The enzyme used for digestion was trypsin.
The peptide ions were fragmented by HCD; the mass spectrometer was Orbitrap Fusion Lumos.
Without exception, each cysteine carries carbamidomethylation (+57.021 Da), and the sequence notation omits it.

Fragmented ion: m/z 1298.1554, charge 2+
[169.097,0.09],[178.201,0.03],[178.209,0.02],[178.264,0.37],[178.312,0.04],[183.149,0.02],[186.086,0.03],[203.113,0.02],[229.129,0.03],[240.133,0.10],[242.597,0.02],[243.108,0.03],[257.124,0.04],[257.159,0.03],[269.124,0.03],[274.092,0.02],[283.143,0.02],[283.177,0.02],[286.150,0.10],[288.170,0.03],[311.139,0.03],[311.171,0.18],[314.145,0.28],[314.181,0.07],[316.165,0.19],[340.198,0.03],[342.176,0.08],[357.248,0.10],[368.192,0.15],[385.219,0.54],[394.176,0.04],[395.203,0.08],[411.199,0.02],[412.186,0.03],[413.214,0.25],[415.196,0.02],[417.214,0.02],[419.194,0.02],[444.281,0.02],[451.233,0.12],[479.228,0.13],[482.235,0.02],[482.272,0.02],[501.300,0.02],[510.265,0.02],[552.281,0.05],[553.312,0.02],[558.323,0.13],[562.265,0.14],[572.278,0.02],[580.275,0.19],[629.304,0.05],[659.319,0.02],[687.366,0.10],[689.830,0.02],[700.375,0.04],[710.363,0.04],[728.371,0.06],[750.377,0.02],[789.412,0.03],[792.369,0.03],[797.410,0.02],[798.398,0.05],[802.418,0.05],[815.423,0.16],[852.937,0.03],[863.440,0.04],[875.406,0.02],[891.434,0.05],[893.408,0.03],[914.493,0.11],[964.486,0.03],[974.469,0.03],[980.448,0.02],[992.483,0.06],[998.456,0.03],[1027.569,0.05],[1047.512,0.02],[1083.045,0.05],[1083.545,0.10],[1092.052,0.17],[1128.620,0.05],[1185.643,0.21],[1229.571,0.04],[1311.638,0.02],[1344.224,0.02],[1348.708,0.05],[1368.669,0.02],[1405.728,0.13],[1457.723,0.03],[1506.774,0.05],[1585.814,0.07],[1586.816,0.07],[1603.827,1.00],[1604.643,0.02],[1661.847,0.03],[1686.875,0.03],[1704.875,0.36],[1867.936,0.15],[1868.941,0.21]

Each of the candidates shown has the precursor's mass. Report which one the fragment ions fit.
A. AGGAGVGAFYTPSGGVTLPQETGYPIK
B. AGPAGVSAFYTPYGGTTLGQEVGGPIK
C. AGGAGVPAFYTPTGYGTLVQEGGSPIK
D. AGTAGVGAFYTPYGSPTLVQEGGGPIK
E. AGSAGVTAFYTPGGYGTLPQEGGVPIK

The answer is C, AGGAGVPAFYTPTGYGTLVQEGGSPIK.

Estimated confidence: almost certain, 99%
What each peak is:
1603.827 y16
385.219 a6
1704.875 y17
314.145 b5
413.214 b6
1185.643 y12
1868.941 y18 iso1
580.275 internal PAFYT
316.165 internal PAF
1092.052 y21^2
815.423 y8
1867.936 y18
558.323 y6
479.228 internal PAFY
1405.728 y14
914.493 y9
286.150 a5
1083.545 y21-NH3^2
357.248 y3
687.366 y7
169.097 internal PA
395.203 b6-H2O
1586.816 y16-H2O iso1
1585.814 y16-H2O
728.371 b9
992.483 b11
1083.045 y21-H2O^2
1027.569 y10
891.434 b10
802.418 y16^2
1128.620 y11
798.398 y8-NH3
1348.708 y13
1506.774 y15
700.375 a9
257.124 b4
863.440 a10
394.176 internal FYT-H2O
710.363 b9-H2O
243.108 internal GGAG
412.186 internal FYT
852.937 y17^2
1686.875 y17-H2O
974.469 b11-H2O
229.129 a4
186.086 b3
311.139 internal FY
964.486 a11
510.265 b7
444.281 y4
482.272 a7
419.194 internal PTGY
797.410 y8-H2O
501.300 y5
283.143 internal FY-CO